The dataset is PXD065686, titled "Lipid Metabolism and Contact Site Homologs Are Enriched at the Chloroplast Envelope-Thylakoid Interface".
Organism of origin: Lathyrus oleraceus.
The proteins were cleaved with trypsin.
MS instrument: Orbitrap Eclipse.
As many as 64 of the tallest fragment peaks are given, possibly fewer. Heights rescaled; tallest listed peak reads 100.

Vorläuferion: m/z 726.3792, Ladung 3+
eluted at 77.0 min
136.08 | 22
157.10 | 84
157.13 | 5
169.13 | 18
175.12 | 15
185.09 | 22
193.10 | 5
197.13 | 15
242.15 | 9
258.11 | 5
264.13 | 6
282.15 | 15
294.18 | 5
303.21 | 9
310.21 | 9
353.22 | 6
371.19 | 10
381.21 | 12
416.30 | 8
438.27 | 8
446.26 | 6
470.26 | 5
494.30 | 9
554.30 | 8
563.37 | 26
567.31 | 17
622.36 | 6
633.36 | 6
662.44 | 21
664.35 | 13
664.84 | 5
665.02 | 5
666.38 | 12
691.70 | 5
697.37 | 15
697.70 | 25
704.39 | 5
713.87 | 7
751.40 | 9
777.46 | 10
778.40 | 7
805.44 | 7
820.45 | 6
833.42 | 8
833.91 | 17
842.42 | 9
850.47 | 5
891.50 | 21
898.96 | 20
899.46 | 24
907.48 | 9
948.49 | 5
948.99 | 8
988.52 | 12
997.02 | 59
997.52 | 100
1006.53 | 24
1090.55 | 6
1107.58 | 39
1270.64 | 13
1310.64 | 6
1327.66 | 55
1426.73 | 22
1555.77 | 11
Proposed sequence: SPPVLQEVGYTDNDVFIKR
Match confidence: almost certain
Modified residues: none
Elemental formula: C98H153N25O31
Mass error: -0.3 ppm
Backbone bonds with an ion: 18 of 18
Peak assignments: 136.08 [Imm-Y] | 157.10 [a2] | 169.13 [int(PV-CO)] | 175.12 [y1] | 185.09 [b2] | 197.13 [int(PV)] | 242.15 [int(LQ)] | 258.11 [int(QE)] | 264.13 [b3-H2O] | 282.15 [b3] | 294.18 [int(PPV)] | 303.21 [y2] | 310.21 [int(PVL)] | 353.22 [a4] | 371.19 [int(LQE)] | 381.21 [b4] | 416.30 [y3] | 438.27 [int(PVLQ)] | 446.26 [y7^2+] | 470.26 [int(VLQE)] | 494.30 [b5] | 554.30 [y9^2+] | 563.37 [y4] | 567.31 [int(PVLQE)] | 622.36 [b6] | 662.44 [y5] | 665.02 [y17^3+] | 666.38 [int(PVLQEV)] | 697.37 [y18^3+] | 697.70 [y18^3+ isotope] | 713.87 [y12^2+] | 751.40 [b7] | 777.46 [y6] | 778.40 [y13^2+] | 833.42 [y14-H2O^2+] | 833.91 [y14-NH3^2+] | 842.42 [y14^2+] | 850.47 [b8] | 891.50 [y7] | 898.96 [y15^2+] | 899.46 [y15^2+ isotope] | 907.48 [b9] | 948.49 [y16^2+] | 948.99 [y16^2+ isotope] | 988.52 [y8-H2O] | 997.02 [y17^2+] | 997.52 [y17^2+ isotope] | 1006.53 [y8] | 1090.55 [y9-NH3] | 1107.58 [y9] | 1270.64 [y10] | 1310.64 [y11-NH3] | 1327.66 [y11] | 1426.73 [y12] | 1555.77 [y13]